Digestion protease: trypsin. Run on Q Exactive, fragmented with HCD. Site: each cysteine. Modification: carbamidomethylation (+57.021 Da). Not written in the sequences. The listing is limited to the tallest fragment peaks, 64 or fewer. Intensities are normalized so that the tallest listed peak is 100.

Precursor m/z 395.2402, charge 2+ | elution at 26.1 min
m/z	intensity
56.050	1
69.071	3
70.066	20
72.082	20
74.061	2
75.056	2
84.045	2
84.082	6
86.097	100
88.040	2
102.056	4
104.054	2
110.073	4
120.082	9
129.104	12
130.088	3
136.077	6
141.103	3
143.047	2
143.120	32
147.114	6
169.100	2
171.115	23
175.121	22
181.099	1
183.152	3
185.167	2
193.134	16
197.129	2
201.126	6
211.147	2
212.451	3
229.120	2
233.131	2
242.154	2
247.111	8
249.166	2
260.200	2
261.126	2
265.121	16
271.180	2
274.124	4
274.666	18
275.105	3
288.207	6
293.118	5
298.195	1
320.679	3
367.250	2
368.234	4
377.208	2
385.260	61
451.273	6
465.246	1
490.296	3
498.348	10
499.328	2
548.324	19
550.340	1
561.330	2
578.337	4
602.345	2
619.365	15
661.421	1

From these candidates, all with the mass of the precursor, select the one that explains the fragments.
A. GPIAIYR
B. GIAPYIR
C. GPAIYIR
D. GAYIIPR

Select B (GIAPYIR).

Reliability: good
Interpreted peaks:
  70.07 Imm-P
  86.10 Imm-L/I
  136.08 Imm-Y
  141.10 internal AP-CO
  143.12 a2+
  169.10 internal AP
  171.12 b2+
  175.12 y1+
  233.13 internal PY-CO
  242.15 b3+
  261.13 internal PY
  271.18 y2-NH3+
  274.67 y4++
  288.21 y2+
  451.27 y3+
  548.32 y4+
  619.37 y5+